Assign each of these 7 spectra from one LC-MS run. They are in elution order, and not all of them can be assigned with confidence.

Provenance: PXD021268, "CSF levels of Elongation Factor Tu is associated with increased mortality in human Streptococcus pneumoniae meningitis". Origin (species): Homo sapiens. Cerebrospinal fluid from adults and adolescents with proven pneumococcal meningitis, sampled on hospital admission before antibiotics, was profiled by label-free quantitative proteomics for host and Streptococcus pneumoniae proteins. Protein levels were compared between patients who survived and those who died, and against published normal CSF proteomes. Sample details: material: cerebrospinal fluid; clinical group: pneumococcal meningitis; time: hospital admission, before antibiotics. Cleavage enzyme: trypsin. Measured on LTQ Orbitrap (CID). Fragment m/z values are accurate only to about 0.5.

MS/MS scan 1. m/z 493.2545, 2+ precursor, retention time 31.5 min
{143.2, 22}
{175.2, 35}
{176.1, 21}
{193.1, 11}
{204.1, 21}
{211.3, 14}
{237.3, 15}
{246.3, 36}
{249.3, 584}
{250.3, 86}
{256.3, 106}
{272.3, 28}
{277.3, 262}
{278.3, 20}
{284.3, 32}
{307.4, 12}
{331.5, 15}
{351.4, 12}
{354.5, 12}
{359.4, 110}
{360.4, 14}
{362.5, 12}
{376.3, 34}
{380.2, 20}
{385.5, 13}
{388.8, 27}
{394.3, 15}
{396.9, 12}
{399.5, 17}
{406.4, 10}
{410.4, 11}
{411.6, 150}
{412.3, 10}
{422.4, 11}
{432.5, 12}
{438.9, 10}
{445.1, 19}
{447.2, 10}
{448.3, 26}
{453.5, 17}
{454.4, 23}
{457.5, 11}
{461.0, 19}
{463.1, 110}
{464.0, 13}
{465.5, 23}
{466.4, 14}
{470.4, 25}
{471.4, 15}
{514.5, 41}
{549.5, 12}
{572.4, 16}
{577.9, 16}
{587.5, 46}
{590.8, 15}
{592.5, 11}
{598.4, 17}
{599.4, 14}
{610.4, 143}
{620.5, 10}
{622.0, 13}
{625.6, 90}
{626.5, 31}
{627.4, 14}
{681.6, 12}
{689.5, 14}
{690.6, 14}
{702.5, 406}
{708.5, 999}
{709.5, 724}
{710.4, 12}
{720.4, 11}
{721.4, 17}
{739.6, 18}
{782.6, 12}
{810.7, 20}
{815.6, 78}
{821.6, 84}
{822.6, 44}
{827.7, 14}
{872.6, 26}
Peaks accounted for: [(175.2, "y1 +R"), (272.3, "y2 +P"), (359.4, "y3 +S"), (587.5, "y5 +DL"), (702.5, "y6 +D"), (815.6, "y7 +L"), (284.3, "b2 +(cam)-IL"), (514.5, "b4 +DD"), (454.4, "y4-H2O"), (610.4, "b5-NH3"), (143.2, "a1"), (256.3, "a2"), (360.4, "y3+i")]
Rank 1: (cam)-ILDDLSPR (0.40)
Precursor neutral mass: 984.494 Da

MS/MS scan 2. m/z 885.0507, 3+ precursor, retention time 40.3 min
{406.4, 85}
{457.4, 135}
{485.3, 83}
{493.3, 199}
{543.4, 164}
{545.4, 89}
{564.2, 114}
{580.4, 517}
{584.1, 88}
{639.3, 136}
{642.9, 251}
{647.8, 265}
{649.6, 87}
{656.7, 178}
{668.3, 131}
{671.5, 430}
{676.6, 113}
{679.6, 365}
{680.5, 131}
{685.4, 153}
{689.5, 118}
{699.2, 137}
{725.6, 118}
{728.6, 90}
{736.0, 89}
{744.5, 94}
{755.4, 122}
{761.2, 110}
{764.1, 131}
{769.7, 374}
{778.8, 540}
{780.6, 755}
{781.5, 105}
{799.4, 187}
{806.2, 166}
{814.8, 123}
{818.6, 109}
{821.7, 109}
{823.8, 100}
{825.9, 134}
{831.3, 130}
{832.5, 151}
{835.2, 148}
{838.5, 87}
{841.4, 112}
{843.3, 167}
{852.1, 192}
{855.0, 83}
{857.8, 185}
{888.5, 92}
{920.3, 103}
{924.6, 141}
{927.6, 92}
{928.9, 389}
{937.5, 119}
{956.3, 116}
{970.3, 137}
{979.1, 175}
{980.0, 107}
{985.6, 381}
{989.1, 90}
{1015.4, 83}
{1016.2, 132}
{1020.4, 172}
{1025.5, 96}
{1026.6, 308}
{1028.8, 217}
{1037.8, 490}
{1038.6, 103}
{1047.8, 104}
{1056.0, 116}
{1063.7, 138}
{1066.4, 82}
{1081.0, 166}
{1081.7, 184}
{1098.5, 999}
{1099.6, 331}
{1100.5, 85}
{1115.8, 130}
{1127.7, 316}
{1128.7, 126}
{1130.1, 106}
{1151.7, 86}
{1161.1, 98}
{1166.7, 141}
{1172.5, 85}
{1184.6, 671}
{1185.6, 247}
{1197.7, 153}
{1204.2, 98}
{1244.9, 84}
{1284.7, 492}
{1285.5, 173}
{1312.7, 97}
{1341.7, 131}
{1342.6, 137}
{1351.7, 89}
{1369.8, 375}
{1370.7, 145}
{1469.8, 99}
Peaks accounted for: no ion series assigned
Rank 1: none found
Precursor neutral mass: 2652.130 Da

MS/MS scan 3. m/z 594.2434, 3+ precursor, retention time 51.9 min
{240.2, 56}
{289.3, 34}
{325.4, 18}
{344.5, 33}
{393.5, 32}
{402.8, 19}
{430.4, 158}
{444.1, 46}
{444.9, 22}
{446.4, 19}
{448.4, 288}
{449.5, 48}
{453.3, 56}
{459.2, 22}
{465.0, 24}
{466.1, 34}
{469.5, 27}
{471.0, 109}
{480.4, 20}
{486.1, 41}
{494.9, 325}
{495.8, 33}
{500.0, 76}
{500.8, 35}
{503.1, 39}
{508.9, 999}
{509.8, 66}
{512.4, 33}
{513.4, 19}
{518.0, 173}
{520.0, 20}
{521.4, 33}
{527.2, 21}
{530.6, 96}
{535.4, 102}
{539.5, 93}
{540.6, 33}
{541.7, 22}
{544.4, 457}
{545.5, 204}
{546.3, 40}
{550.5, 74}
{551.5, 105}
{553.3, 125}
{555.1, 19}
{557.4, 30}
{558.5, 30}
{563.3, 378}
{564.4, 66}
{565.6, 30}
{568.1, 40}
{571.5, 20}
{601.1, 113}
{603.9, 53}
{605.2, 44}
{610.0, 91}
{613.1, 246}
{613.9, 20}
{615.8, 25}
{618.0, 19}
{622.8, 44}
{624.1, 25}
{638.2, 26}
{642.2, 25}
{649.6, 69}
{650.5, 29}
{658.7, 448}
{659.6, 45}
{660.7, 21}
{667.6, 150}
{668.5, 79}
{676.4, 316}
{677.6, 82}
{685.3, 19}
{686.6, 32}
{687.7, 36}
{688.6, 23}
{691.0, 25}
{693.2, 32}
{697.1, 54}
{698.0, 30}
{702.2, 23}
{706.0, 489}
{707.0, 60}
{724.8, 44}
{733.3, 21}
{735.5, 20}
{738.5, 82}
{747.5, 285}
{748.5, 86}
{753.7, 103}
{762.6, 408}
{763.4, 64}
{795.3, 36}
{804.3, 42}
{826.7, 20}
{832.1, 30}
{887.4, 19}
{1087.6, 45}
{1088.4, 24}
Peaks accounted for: no ion series assigned
Rank 1: no peptide assigned
Precursor neutral mass: 1779.708 Da

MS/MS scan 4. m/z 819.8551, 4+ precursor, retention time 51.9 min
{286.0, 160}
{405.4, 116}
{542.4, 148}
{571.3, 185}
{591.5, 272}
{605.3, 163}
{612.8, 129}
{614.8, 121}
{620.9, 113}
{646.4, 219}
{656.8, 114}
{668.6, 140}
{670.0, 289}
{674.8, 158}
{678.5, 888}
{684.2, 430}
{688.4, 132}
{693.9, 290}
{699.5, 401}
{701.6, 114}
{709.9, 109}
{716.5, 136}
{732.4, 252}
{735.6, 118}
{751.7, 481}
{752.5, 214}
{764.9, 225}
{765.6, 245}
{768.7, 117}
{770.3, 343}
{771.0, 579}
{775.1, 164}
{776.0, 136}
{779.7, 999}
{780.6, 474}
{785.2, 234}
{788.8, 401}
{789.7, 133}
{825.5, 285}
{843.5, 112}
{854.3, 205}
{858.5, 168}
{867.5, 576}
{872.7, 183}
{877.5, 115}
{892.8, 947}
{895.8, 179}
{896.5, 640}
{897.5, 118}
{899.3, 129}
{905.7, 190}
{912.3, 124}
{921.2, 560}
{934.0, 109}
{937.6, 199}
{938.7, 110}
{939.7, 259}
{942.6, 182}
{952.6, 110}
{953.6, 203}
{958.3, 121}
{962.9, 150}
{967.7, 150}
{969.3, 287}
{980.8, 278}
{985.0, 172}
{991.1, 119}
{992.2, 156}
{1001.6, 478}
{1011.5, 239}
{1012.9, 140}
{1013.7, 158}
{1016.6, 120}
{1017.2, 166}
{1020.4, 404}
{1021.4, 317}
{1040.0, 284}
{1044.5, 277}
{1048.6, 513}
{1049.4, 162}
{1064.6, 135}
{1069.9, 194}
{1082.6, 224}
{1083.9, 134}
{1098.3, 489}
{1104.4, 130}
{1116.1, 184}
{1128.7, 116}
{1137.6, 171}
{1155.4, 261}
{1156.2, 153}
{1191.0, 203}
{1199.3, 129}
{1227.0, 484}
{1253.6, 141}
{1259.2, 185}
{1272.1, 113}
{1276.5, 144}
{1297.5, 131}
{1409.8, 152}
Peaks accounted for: [(405.4, "y3 +EEK"), (678.5, "y5 +SW"), (825.5, "y6 +F"), (896.5, "y7 +A"), (1082.6, "y9 +DA"), (1017.2, "y18^2"), (892.8, "b14^2"), (921.2, "b15^2 +G"), (1048.6, "b18^2 +PSA"), (699.5, "b18^3"), (1098.3, "b19^2 +V"), (771.0, "b20^3 +D"), (1227.0, "b22^2 +AA"), (867.5, "b23^3 +F"), (1064.6, "y9-H2O"), (591.5, "y4 or y10^2"), (897.5, "y7+i")]
Rank 1: DGWHSWPIAH(cam)QWPQGPSAVDAAFSWEEK (0.35); DGWH(cam)SWPIAHQWPQGPSAVDAAFSWEEK (0.20); (cam)-DGWHSWPIAHQWPQGPSAVDAAFSWEEK (0.10); D(cam)GWHSWPIAHQWPQGPSAVDAAFSWEEK (0.05)
Precursor neutral mass: 3275.391 Da

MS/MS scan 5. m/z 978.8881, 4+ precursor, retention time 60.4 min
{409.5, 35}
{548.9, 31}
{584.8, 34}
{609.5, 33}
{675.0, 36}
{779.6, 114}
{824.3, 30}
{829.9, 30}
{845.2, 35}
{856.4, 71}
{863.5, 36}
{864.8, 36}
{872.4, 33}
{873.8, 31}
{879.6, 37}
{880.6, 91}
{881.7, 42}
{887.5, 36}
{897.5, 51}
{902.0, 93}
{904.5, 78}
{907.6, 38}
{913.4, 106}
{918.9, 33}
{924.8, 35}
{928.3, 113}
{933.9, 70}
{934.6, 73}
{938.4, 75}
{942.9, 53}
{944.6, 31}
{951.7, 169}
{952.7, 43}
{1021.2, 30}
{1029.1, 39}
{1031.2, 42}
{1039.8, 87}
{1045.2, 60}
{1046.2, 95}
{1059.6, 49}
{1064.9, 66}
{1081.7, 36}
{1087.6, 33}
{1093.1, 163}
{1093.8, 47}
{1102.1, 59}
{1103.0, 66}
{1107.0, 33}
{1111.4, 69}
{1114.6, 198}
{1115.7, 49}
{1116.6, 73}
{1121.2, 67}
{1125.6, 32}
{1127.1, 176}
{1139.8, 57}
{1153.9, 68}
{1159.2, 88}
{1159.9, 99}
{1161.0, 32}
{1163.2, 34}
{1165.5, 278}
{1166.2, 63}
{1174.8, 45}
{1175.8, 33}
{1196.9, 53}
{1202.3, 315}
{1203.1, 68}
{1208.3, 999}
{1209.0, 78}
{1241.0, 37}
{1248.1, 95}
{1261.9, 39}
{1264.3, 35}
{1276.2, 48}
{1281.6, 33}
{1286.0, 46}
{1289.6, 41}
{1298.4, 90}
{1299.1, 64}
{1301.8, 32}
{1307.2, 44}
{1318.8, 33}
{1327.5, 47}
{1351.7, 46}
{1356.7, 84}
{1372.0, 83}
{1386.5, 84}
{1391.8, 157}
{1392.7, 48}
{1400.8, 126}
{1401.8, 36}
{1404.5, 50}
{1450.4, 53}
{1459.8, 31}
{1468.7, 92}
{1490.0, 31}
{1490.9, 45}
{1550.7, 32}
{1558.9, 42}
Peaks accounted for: [(609.5, "y5"), (779.6, "y7 +GI"), (880.6, "y8 +T"), (951.7, "y9 +A"), (1114.6, "y10 +Y"), (1021.2, "y17^2"), (1174.8, "y20^2 +AVH"), (1039.8, "y28^3"), (1093.1, "y29^3 +C(cam)"), (1208.3, "y32^3 +EDT"), (1202.3, "y32-H2O^3 or y32-NH3^3"), (1298.4, "b23-H2O^2 or b23-NH3^2"), (881.7, "y8+i"), (952.7, "y9+i"), (1115.7, "y10+i")]
Rank 1: YQEDTC(cam)YGDAGSAFAVHDLEEDTWYATGILSFDK and a potassium ion in place of a proton (+37.956 Da), position not fixed by the fragments (0.90)
Precursor neutral mass: 3911.523 Da

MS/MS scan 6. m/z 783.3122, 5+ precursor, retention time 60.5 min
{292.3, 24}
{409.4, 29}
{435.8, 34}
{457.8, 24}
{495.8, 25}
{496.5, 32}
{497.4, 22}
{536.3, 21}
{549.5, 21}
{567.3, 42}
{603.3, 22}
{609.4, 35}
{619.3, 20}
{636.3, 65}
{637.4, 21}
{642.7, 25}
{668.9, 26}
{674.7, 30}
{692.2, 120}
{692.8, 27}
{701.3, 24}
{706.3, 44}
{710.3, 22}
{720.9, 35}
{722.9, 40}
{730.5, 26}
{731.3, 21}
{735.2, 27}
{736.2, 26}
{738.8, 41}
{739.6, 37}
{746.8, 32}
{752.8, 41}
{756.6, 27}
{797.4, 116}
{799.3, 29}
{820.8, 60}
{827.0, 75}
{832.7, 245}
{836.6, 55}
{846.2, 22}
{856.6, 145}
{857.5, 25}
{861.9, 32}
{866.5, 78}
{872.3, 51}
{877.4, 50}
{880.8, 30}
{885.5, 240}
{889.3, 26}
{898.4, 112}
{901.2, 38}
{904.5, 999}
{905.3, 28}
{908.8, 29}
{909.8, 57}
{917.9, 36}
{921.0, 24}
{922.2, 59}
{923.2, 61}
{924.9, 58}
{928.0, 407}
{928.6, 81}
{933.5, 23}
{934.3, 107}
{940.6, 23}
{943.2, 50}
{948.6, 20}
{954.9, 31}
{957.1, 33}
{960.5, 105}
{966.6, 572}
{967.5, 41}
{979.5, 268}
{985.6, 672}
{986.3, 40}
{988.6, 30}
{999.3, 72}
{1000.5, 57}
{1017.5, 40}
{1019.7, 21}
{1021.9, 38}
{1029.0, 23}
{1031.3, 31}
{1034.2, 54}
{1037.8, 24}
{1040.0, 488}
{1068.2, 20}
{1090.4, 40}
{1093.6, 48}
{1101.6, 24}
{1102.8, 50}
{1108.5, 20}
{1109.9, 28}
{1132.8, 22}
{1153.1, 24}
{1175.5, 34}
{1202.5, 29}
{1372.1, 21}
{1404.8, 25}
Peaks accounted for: [(832.7, "y21^3"), (885.5, "y23^3 +SA"), (904.5, "y24^3 +G"), (985.6, "y27^3 +GDA"), (536.3, "b4"), (797.4, "b6 +TC(cam)"), (1017.5, "b8 +YG"), (619.3, "b5-H2O"), (898.4, "y24-H2O^3 or y24-NH3^3"), (928.0, "y25^3 or b17-H2O^2"), (979.5, "y27-H2O^3 or y27-NH3^3")]
Rank 1: YQEDTC(cam)YGDAGSAFAVHDLEEDTWYATGILSFDK, carrying a potassium ion in place of a proton (+37.956 Da) at an undetermined site (0.40)
Precursor neutral mass: 3911.525 Da

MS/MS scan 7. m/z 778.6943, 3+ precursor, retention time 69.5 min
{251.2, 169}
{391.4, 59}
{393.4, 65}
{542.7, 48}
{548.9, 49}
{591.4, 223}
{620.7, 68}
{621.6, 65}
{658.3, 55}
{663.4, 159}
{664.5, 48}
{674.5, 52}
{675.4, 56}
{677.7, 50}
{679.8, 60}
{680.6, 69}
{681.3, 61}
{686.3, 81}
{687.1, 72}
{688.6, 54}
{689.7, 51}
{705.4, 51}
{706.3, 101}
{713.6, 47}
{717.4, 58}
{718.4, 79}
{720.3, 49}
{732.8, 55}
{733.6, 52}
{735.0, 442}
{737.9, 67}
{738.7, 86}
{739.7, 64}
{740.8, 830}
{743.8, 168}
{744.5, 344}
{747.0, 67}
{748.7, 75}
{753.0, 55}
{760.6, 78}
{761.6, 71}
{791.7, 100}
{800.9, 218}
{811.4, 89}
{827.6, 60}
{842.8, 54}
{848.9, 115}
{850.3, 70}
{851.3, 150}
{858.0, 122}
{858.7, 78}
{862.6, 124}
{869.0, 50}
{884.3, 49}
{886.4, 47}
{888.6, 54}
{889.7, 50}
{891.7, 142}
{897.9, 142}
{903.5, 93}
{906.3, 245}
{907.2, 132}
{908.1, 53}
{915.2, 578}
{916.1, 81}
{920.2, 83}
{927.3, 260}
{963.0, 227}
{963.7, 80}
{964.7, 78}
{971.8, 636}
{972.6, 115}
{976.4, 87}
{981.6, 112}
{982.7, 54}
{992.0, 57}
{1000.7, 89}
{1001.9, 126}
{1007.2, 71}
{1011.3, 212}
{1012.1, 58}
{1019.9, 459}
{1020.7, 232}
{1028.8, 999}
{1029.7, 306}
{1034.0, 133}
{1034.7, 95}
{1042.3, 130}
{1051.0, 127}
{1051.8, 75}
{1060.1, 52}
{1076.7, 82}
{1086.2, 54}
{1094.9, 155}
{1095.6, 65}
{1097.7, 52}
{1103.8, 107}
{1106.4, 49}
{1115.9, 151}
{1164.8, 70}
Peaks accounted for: no ion series assigned
Rank 1: no peptide assigned
Precursor neutral mass: 2333.061 Da